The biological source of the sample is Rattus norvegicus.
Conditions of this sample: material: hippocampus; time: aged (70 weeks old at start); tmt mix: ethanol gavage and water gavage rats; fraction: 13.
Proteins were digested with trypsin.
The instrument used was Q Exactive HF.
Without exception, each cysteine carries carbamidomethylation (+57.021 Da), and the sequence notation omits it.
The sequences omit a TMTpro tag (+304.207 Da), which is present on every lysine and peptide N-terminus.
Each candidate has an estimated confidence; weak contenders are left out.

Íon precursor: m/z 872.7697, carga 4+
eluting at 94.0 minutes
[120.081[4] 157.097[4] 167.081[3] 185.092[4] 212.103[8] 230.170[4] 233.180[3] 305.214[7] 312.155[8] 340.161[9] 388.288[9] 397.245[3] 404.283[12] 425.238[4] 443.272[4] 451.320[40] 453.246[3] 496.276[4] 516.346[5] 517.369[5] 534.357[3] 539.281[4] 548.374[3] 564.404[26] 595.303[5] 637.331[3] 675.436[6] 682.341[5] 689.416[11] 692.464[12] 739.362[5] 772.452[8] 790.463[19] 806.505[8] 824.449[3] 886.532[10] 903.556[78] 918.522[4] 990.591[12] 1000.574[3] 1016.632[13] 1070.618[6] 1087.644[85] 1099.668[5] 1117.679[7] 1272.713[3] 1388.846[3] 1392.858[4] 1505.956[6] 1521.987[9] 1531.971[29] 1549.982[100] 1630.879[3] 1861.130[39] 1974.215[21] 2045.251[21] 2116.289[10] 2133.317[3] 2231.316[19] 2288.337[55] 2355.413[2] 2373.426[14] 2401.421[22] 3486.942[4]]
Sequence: VLGDTLLTKPVDIAADGLPSPNQLK, very high, 99%
Mods: only the fixed ones
Calculated mass: 3487.0483 Da
Precursor mass error: +0.4 ppm
Explained intensity: 90%
Backbone bonds with an ion: 20 of 24
Protein's organism: Rattus norvegicus
Neutral mass: 3487.050 Da
Residues the ladder does not order: G3-D4, P10-D12, S20-P21
Matched peaks: 451.320 y1 +K, 564.404 y2 +L, 692.464 y3 +Q, 806.505 y4 +N, 990.591 y6 +SP, 1087.644 y7 +P, 404.283 b1 +V, 517.369 b2 +L, 689.416 b4 +GD, 790.463 b5 +T, 903.556 b6 +L, 1016.632 b7 +L, 1117.679 b8 +T, 1549.982 b9 +K, 1861.130 b12 +PVD, 1974.215 b13 +I, 2045.251 b14 +A, 2116.289 b15 +A, 2231.316 b16 +D, 2288.337 b17 +G, 2401.421 b18 +L, 675.436 y3-NH3, 886.532 y5-NH3, 1070.618 y7-NH3, 772.452 b5-H2O, 1099.668 b8-H2O, 1531.971 b9-H2O, 1521.987 a9, 2373.426 a18, 157.097 int PS-CO, 167.081 int PS-H2O, 185.092 int PS, 212.103 int PN, 312.155 int PVD, 340.161 int PNQ, 425.238 int PVDI, 453.246 int PNQL, 496.276 int PVDIA, 516.346 int TK-H2O, 534.357 int TK, 637.331 int PSPNQL, 305.214 tag ion